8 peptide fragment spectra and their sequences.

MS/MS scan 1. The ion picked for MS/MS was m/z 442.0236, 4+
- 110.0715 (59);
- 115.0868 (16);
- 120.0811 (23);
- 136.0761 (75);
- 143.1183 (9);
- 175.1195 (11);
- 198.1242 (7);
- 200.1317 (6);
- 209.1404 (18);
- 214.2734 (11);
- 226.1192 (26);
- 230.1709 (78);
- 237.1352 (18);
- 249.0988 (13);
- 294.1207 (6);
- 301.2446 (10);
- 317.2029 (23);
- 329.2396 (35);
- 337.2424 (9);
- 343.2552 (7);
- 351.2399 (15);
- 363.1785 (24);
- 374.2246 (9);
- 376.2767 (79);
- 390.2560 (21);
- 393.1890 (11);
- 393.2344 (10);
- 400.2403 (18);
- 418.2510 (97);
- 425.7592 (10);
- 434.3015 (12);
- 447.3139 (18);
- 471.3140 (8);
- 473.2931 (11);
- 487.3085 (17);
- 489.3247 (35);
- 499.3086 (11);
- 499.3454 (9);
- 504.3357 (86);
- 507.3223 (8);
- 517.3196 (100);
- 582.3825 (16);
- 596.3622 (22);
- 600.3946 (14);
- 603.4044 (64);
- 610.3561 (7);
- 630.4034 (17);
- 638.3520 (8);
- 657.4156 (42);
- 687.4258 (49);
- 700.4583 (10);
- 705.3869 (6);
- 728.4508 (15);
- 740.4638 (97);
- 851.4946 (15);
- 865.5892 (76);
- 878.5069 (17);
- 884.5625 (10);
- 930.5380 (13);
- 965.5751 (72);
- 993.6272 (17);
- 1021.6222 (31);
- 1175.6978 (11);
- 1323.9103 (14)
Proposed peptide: [+229.1629]-STVLGLPQHVQK[+229.1629] - secure
Mass error: -0.6 ppm; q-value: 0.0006
Fragment matches: 110.0715 is immonium H | 198.1242 is int. PQ-CO | 209.1404 is int. HV-CO | 226.1192 is int. PQ | 230.1709 is tag ion | 237.1352 is int. HV | 317.2029 is b1 | 363.1785 is int. PQH | 376.2767 is y1 | 390.2560 is a2 | 400.2403 is b2-H2O | 418.2510 is b2 | 487.3085 is y2-NH3 | 489.3247 is a3 | 499.3086 is b3-H2O | 504.3357 is y2 | 517.3196 is b3 | 603.4044 is y3 | 630.4034 is b4 | 687.4258 is b5 | 740.4638 is y4 | 851.4946 is y5-NH3 | 965.5751 is y6

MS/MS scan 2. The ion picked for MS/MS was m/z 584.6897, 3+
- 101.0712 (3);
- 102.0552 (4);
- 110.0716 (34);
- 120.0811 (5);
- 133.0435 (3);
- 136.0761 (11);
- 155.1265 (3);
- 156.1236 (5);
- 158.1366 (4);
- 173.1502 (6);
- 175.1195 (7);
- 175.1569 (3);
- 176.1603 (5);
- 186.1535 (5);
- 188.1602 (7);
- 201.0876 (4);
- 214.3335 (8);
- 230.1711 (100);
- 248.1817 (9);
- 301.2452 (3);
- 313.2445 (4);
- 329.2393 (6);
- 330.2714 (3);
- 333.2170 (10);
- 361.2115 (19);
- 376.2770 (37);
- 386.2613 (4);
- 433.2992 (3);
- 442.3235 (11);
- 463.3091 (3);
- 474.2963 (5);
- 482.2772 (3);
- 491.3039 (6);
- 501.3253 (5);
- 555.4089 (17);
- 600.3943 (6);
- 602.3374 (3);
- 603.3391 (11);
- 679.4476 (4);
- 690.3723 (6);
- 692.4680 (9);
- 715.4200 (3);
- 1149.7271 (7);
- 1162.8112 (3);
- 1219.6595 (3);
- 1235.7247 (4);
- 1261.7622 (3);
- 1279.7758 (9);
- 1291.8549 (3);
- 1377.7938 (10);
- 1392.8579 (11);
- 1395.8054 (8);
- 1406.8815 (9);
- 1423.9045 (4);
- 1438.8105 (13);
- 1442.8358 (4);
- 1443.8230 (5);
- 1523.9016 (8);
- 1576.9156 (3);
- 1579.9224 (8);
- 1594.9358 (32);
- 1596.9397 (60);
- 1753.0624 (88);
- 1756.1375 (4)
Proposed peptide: [+229.1629]-MIESLTK[+229.1629]DK[+229.1629] - probable
Mass error: +0.1 ppm; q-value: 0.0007
Fragment matches: 102.0552 is immonium E | 230.1711 is tag ion | 333.2170 is a1 | 361.2115 is b1 | 376.2770 is y1 | 474.2963 is b2 | 491.3039 is y2 | 603.3391 is b3 | 690.3723 is b4 | 1149.7271 is y6 | 1261.7622 is b7

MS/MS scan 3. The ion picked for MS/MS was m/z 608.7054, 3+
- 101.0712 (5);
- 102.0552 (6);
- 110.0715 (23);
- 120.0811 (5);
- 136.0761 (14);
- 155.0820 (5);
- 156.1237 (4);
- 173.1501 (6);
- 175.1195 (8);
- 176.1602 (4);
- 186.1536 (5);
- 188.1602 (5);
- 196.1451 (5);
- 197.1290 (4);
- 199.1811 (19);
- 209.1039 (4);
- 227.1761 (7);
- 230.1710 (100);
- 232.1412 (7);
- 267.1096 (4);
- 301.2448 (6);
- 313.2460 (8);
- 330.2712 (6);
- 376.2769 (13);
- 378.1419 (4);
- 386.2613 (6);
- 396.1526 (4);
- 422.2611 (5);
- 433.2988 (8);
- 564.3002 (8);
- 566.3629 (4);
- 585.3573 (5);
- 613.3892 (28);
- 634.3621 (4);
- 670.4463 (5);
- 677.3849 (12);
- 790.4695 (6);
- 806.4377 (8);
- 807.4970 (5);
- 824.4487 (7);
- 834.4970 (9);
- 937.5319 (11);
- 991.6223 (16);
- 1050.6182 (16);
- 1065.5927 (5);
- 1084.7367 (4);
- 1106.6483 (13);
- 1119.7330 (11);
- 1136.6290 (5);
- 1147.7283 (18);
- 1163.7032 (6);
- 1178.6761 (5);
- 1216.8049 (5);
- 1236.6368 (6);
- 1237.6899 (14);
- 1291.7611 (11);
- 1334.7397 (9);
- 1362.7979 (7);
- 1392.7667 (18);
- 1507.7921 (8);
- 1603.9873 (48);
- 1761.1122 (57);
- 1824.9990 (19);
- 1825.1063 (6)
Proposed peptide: [+229.1629]-GYNLLK[+229.1629]PM[+15.9949]GK[+229.1629] - probable
Mass error: -0.2 ppm; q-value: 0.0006
Fragment matches: 136.0761 is immonium Y | 230.1710 is tag ion | 376.2769 is y1 | 422.2611 is a2 | 433.2988 is y2 | 564.3002 is b3 | 613.3892 is y4-CH4SO | 677.3849 is b4 | 790.4695 is b5 | 1119.7330 is a6 | 1147.7283 is b6

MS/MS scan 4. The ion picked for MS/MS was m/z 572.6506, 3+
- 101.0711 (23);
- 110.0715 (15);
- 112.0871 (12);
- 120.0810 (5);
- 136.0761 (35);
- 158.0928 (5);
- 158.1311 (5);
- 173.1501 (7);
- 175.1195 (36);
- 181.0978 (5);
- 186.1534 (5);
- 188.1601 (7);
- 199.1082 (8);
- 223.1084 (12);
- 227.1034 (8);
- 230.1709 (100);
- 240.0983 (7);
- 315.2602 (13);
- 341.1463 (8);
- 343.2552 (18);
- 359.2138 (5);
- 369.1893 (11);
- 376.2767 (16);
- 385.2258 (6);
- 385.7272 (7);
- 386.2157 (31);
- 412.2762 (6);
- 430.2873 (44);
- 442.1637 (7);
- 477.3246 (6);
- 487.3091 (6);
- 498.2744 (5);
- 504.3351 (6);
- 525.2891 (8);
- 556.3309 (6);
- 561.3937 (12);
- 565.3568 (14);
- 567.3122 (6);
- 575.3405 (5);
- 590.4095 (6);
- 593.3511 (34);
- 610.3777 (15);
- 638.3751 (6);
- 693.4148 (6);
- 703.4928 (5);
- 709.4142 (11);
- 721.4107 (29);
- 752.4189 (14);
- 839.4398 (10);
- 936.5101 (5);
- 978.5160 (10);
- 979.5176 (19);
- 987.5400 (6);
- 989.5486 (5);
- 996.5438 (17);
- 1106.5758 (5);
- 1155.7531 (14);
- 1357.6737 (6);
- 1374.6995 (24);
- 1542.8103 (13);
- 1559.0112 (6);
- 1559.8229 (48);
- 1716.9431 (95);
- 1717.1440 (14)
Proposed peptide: [+229.1629]-ISYQPENIRPNR - secure
Mass error: -1.0 ppm; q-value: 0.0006
Fragment matches: 101.0711 is immonium Q | 112.0871 is immonium R-NH3 | 136.0761 is immonium Y | 158.0928 is y1-NH3 | 175.1195 is y1 | 230.1709 is tag ion | 315.2602 is a1 | 341.1463 is int. PEN | 343.2552 is b1 | 369.1893 is y3-NH3 | 385.2258 is y6++ | 386.2157 is y3 | 412.2762 is b2-H2O | 430.2873 is b2 | 498.2744 is y8++ | 525.2891 is y4-NH3 | 565.3568 is a3 | 575.3405 is b3-H2O | 593.3511 is b3 | 638.3751 is y5-NH3 | 693.4148 is a4 | 721.4107 is b4 | 752.4189 is y6-NH3 | 978.5160 is y8-NH3 | 1106.5758 is y9-NH3

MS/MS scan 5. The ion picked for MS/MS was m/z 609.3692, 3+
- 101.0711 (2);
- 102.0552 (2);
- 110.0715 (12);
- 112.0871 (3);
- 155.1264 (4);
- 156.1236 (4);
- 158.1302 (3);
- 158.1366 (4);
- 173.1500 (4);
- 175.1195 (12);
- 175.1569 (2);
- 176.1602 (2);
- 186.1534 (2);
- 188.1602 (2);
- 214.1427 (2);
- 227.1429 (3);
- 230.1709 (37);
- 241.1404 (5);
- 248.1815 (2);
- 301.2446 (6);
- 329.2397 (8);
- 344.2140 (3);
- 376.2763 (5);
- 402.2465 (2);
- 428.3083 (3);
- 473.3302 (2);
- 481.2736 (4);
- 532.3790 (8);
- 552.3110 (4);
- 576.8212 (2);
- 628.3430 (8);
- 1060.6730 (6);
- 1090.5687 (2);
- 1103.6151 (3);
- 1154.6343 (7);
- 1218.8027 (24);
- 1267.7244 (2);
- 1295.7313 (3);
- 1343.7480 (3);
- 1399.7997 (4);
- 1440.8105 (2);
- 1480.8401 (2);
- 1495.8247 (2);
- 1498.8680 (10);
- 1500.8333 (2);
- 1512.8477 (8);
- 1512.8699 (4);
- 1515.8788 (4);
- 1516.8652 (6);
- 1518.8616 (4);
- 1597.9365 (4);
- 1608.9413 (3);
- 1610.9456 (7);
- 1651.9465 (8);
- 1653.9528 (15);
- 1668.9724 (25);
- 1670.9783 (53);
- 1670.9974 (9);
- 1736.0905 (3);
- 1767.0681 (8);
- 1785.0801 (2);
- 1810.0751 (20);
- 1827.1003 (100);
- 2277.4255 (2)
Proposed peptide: [+229.1629]-VVGK[+229.1629]YC[+57.0215]EK[+229.1629]R - probable
Mass error: +0.3 ppm; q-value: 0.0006
Fragment matches: 102.0552 is immonium E | 112.0871 is immonium R-NH3 | 175.1195 is y1 | 230.1709 is tag ion | 301.2446 is a1 | 329.2397 is b1 | 428.3083 is b2 | 532.3790 is y2 | 1480.8401 is y8-NH3

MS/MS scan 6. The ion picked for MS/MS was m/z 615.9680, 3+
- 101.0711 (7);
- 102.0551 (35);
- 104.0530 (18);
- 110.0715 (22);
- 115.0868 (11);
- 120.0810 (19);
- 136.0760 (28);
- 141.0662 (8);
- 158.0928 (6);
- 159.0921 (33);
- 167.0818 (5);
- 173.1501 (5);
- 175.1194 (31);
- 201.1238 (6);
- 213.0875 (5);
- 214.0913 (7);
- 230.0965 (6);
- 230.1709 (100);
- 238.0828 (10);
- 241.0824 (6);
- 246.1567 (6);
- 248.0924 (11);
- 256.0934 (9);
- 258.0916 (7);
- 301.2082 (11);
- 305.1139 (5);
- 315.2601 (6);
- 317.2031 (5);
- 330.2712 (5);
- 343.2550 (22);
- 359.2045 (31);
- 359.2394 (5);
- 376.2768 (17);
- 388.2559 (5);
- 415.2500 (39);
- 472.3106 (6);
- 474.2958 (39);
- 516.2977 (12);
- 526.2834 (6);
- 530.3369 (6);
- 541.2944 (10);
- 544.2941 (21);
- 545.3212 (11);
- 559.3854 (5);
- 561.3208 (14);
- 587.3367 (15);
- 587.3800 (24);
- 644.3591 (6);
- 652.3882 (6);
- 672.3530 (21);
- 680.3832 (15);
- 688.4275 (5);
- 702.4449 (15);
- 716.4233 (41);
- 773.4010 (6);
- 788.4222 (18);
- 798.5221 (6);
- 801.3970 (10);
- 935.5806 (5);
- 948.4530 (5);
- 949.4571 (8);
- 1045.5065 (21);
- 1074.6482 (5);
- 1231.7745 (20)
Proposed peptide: [+229.1629]-ANEQEPC[+57.0215]GWWLAR - secure
Mass error: -0.5 ppm; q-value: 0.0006
Fragment matches: 101.0711 is immonium Q | 102.0551 is immonium E | 158.0928 is y1-NH3 | 159.0921 is immonium W | 175.1194 is y1 | 230.1709 is tag ion | 246.1567 is y2 | 301.2082 is b1 | 359.2394 is y3 | 415.2500 is b2 | 516.2977 is a3 | 526.2834 is b3-H2O | 544.2941 is b3 | 545.3212 is y4 | 644.3591 is a4 | 672.3530 is b4 | 773.4010 is a5 | 788.4222 is y6 | 801.3970 is b5 | 948.4530 is y7 | 1045.5065 is y8

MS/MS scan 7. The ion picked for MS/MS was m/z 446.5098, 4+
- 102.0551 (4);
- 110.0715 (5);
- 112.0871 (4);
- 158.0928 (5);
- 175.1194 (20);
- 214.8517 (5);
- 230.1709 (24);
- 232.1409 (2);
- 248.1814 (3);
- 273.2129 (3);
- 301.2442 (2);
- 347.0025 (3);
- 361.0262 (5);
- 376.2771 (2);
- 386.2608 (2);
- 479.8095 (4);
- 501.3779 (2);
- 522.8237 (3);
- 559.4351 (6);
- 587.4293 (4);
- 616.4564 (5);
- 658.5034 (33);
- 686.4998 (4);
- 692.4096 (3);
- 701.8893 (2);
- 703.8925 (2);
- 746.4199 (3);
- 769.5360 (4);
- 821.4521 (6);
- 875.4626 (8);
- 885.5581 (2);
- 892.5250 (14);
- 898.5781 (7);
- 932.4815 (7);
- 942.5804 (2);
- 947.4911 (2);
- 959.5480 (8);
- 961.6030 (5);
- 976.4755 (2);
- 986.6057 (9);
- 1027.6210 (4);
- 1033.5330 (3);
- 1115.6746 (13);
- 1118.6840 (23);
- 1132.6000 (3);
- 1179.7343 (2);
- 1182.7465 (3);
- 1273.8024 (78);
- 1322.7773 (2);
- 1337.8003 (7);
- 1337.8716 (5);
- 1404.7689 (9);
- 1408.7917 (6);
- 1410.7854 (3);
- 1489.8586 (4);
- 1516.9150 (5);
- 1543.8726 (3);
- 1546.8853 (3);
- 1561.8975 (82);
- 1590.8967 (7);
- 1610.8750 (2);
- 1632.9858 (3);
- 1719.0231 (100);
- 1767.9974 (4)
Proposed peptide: [+229.1629]-K[+229.1629]VM[+15.9949]EEC[+57.0215]K[+229.1629]R - secure
Mass error: +0.0 ppm; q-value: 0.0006
Fragment matches: 102.0551 is immonium E | 112.0871 is immonium R-NH3 | 158.0928 is y1-NH3 | 175.1194 is y1 | 230.1709 is tag ion | 559.4351 is a1 | 587.4293 is b1 | 658.5034 is a2 | 686.4998 is b2 | 692.4096 is y3 | 769.5360 is b3-CH4SO | 821.4521 is y4 | 898.5781 is b4-CH4SO | 932.4815 is y5-H2O | 1027.6210 is b5-CH4SO | 1033.5330 is y6-CH4SO | 1132.6000 is y7-CH4SO | 1590.8967 is b7-H2O

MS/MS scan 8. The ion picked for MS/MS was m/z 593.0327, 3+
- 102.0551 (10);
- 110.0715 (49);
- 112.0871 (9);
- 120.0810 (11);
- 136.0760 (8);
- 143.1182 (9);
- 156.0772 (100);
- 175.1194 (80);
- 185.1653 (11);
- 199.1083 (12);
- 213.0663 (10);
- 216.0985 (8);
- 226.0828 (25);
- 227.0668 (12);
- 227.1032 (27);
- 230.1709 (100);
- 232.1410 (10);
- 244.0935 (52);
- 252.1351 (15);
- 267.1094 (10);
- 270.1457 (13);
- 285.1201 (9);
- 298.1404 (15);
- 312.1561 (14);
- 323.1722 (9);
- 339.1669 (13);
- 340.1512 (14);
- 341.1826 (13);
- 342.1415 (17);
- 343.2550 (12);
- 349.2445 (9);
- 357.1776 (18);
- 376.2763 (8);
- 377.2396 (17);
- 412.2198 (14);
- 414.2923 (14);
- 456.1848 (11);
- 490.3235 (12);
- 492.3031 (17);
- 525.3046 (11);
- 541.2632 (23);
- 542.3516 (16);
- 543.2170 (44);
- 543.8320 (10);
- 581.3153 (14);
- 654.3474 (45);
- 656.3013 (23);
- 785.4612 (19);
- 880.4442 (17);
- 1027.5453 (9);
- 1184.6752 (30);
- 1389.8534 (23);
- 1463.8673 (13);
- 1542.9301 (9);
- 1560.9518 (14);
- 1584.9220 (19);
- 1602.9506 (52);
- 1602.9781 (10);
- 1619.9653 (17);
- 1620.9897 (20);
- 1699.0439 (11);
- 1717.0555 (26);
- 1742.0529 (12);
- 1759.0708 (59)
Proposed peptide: [+229.1629]-FIVNTLK[+229.1629]DGRR - probable
Mass error: -0.7 ppm; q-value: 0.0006
Fragment matches: 112.0871 is immonium R-NH3 | 120.0810 is immonium F | 175.1194 is y1 | 230.1709 is tag ion | 252.1351 is y4++ | 349.2445 is a1 | 377.2396 is b1 | 490.3235 is b2 | 1389.8534 is b8 | 1602.9781 is b10

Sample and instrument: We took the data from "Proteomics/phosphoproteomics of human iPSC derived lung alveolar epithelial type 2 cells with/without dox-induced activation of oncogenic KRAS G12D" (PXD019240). The sample is from Homo sapiens. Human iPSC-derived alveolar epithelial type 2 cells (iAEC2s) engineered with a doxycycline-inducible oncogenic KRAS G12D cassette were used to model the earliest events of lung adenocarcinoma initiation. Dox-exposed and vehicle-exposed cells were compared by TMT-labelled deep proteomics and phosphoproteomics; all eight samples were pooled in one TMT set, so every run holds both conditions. Digestion: trypsin. Mass spectrometer used: Q Exactive HF-X. Fragment m/z values are singly charged equivalents where a charge could be assigned, and as recorded otherwise.